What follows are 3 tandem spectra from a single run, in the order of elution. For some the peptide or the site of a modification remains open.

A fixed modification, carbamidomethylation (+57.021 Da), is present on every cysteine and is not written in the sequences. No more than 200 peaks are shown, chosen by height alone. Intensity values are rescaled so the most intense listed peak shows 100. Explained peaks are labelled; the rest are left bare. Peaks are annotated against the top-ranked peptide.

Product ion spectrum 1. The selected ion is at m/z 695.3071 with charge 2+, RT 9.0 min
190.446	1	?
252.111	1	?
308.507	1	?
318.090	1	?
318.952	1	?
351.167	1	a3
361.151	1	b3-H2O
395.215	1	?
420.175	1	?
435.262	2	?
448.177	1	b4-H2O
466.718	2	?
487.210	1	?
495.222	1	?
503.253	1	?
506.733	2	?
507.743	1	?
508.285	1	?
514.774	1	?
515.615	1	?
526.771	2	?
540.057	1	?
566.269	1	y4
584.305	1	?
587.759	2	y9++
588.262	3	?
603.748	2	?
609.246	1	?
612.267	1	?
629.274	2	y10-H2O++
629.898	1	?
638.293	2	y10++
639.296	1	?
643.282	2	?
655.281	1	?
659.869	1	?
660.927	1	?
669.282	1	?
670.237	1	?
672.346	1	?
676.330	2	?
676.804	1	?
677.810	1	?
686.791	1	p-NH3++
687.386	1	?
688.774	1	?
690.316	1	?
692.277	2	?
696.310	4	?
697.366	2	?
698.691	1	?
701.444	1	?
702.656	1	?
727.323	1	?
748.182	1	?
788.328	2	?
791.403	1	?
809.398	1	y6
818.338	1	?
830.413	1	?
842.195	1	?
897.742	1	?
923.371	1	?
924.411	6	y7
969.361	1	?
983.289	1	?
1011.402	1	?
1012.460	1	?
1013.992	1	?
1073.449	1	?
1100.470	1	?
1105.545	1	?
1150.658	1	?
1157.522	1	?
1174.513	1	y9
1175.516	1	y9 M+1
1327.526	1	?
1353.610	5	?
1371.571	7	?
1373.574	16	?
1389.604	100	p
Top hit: NTYSDDKNYNR
Confidence: 0.90
Organism: Flavobacterium johnsoniae; Measured neutral mass: 1388.600 Da

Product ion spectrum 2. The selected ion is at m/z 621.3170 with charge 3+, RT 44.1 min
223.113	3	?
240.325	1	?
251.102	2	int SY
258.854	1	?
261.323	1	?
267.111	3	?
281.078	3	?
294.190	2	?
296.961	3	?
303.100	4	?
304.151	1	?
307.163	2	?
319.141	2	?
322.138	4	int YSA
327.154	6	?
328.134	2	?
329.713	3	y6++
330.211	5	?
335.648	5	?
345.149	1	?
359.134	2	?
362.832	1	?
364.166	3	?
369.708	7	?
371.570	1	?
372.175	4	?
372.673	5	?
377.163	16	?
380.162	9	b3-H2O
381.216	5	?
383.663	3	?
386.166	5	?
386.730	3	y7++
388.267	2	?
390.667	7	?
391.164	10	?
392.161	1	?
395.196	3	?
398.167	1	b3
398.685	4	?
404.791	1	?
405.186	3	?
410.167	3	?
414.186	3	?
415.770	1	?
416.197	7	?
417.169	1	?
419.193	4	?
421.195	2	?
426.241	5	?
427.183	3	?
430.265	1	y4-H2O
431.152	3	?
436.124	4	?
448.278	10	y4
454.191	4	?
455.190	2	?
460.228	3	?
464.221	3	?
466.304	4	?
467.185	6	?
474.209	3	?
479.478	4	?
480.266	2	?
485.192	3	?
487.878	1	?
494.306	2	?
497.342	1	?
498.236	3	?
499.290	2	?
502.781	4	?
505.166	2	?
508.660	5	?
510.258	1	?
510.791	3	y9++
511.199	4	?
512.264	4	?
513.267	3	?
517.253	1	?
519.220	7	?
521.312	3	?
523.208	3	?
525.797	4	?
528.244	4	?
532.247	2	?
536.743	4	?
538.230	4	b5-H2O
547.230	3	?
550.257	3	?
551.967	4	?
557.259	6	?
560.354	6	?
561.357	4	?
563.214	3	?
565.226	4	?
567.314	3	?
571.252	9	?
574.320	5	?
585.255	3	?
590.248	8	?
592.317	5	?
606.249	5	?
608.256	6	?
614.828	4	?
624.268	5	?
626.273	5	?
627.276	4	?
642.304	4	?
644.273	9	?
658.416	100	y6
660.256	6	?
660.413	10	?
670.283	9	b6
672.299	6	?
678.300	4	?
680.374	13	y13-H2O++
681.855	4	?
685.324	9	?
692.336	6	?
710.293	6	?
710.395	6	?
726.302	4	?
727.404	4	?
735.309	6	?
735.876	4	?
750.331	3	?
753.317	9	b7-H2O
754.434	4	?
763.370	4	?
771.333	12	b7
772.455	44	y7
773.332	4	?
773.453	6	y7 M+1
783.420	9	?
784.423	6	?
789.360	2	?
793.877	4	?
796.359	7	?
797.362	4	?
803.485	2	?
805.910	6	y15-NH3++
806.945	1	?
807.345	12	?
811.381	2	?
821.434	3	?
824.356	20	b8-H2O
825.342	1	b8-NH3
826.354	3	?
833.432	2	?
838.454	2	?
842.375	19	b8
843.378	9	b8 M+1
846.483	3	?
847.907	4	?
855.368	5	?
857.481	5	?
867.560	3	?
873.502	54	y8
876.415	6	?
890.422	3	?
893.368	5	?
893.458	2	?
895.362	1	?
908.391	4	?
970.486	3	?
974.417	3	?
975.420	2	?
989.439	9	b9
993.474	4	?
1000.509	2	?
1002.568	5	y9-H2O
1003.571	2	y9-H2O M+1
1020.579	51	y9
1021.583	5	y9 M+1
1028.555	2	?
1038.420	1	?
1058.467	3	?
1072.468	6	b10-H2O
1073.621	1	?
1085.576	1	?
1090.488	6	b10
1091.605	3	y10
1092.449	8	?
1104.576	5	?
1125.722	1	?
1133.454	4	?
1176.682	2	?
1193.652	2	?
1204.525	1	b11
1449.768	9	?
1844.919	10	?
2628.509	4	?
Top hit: FSYSANTAFTNPISTLK
Confidence: 0.90
Measured neutral mass: 1860.929 Da

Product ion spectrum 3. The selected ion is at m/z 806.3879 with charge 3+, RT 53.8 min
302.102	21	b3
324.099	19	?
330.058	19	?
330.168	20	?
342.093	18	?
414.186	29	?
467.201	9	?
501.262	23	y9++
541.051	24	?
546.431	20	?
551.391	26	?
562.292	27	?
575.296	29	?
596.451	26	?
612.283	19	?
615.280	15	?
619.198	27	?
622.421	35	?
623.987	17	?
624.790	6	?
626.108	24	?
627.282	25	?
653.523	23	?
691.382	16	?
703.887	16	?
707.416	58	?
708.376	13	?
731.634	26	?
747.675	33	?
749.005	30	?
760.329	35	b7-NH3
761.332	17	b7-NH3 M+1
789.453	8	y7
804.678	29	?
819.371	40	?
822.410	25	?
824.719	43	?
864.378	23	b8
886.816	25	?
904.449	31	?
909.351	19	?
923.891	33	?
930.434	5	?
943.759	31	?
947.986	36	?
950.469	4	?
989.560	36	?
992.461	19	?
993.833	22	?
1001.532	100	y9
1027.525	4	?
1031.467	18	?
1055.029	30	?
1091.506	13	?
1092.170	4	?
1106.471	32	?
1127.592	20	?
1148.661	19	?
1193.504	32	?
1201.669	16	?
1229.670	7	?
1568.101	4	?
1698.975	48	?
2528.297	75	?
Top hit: GDEFTNLSELYFPDNLTNVTK
Confidence: 0.60
Could also be: none of these, 0.40
Measured neutral mass: 2416.142 Da

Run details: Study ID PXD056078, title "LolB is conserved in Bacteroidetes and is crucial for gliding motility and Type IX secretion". Sample source (organism): Flavobacterium johnsoniae. The proteins had been digested by trypsin. Source instrument: timsTOF Pro.